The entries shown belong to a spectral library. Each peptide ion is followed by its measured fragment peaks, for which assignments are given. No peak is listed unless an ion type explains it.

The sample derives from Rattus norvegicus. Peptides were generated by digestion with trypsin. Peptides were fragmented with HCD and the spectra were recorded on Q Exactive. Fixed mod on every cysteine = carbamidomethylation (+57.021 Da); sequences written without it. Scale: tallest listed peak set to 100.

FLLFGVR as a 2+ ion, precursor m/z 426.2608
233.165 100 a2 | 591.362 91 y5 | 175.119 49 y1 | 478.276 46 y4
261.160 32 b2 | 704.445 13 y6 | 331.209 13 y3 | 318.184 9 internal-LFG
158.092 9 y1-NH3
Assignment confidence: confident, 99%

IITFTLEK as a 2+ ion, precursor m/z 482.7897
199.181 100 a2 | 738.401 47 y6 | 147.112 29 y1 | 227.175 19 b2
851.483 16 y7 | 490.290 15 y4 | 258.145 12 y2-H2O | 276.157 12 y2
332.162 10 internal-TFT-H2O | 350.171 9 internal-TFT | 389.240 9 y3 | 800.447 7 b7-H2O
Assignment confidence: confident, 99%

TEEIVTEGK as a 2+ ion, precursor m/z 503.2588
203.103 100 a2 | 204.135 72 y2 | 231.098 70 b2 | 775.417 55 y7
333.175 50 y3 | 434.225 49 y4 | 147.112 44 y1 | 215.139 41 internal-EI-CO
315.165 37 y3-H2O | 533.294 31 y5 | 360.141 23 b3 | 646.375 21 y6
243.133 18 internal-EI | 201.123 10 internal-VT | 757.412 10 y7-H2O
Assignment confidence: confident, 99%